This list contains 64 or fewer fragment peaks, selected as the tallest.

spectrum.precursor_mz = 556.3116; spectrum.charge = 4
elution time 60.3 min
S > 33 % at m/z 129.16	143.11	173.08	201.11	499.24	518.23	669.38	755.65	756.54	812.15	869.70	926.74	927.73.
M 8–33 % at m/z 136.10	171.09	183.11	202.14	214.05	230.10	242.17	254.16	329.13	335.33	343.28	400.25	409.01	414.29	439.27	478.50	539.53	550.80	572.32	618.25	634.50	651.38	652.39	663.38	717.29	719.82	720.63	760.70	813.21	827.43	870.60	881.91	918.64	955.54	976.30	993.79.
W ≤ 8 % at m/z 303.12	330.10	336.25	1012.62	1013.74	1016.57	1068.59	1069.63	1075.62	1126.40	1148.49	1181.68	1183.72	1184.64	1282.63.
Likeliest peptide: VTAVNDIAEQLLKASPPGKDR, 0.99
Formula: C96H164N28O32; Precursor mass error: +4.8 ppm; Bonds covered: 13 of 20; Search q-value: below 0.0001
Peak identities: y5 at 572.32; y6 at 669.38; y6++ at 335.33; y8 at 827.43; y8++ at 414.29; y9 at 955.54; y9++ at 478.50; y10 at 1068.59; y11 at 1181.68; y13++ at 719.82; y14++ at 755.65; y15++ at 812.15; y16++ at 869.70; y17++ at 926.74; y17+++ at 618.25; y18++ at 976.30; b2 at 201.11; b12++ at 634.50; y3-H2O at 400.25; y6-NH3 at 652.39; b2-H2O at 183.11; b3-H2O at 254.16; a2 at 173.08; a4 at 343.28; y6-H2O or y18+++ at 651.38

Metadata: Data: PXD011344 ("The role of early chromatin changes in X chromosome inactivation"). The sample material stems from Mus musculus. Experimental condition: strain: TX1072 female embryonic stem cell line or derived clone; material: embryonic stem cell nuclear extract; extract: anti-FLAG immunoprecipitation, on-bead digest. Enzyme: trypsin. Instrument = Orbitrap Fusion; fragmentation = HCD. Expect fragment mass errors of up to 0.5 m/z.